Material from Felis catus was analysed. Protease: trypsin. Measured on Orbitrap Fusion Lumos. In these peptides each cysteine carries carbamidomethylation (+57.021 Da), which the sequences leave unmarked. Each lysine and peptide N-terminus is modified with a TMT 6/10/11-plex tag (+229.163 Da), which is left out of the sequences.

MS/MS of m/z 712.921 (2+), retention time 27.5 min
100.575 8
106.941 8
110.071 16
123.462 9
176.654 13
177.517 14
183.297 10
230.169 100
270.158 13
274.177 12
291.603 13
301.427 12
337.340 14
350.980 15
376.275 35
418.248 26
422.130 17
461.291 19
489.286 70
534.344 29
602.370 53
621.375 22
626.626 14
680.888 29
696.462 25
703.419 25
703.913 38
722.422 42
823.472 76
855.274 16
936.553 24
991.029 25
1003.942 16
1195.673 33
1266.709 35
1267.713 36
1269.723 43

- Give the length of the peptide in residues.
  The peptide is 10 residues long.

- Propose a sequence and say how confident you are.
  1. STAITTSSAK | confident

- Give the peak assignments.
  230.169 intact tag | 823.472 y6 | 489.286 b3 | 602.370 b4 | 722.422 y5 | 703.913 parent-18^2 | 376.275 y1 | 534.344 y3 | 418.248 b2 | 703.419 b5 | 936.553 y7 | 621.375 y4 | 461.291 a3

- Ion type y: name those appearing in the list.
  y1, y3, y4, y5, y6 and y7.

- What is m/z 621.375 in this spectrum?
  Ion y4 is the peak at m/z 621.375: the last 4 residues (SSAK), charge 1+.